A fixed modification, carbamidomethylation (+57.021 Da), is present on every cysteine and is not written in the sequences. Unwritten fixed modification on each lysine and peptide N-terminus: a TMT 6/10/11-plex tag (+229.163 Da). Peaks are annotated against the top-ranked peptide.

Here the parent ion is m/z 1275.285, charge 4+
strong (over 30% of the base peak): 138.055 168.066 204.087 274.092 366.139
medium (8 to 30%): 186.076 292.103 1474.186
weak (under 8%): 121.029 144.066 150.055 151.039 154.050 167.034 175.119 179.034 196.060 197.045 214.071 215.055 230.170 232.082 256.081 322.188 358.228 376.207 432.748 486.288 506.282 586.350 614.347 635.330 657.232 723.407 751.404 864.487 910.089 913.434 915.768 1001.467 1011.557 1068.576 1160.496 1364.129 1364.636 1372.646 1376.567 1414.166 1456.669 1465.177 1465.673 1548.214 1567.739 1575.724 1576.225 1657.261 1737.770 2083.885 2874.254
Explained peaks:
- HexNAc fragment, 138.055
- HexNAc fragment, 144.066
- HexNAc-2H2O, 168.066
- y1, 175.119
- HexNAc-H2O, 186.076
- HexNAc, 204.087
- intact tag, 230.170
- y2, 322.188
- b1, 358.228
- HexHexNAc, 366.139
- b4++, 376.207
- b5++, 432.748
- b2, 486.288
- b6++, 506.282
- a3, 586.350
- b3, 614.347
- b9++, 635.330
- a4, 723.407
- b4, 751.404
- b5, 864.487
- y7, 913.434
- b6, 1011.557
- b7, 1068.576
- y9, 1160.496
- Y0++, 1372.646
- y11, 1376.567
- Y1++, 1474.186
- Y2++, 1575.724
- Y2++ M+1, 1576.225
- Y4++, 1737.770
Best match: QQQHLFGSNVTDCSGNFCLFR carrying about 2353 Da of N-glycan of unsettled composition, taking the precursor as the M+1 isotope peak [0.90]
Precursor neutral mass: 5097.111 Da

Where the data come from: Species of origin: Homo sapiens. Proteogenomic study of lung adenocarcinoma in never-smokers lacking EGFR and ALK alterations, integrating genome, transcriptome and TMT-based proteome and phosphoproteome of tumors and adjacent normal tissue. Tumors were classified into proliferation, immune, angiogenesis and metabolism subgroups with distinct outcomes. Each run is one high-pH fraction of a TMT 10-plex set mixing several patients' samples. Sample details: material: lung tissue; clinical group: never-smoker lung adenocarcinoma without EGFR or ALK alteration; extract: tryptic peptides, high-pH reversed-phase fraction, global proteome; fraction: 12. Enzyme: trypsin. Setup: Q Exactive, HCD.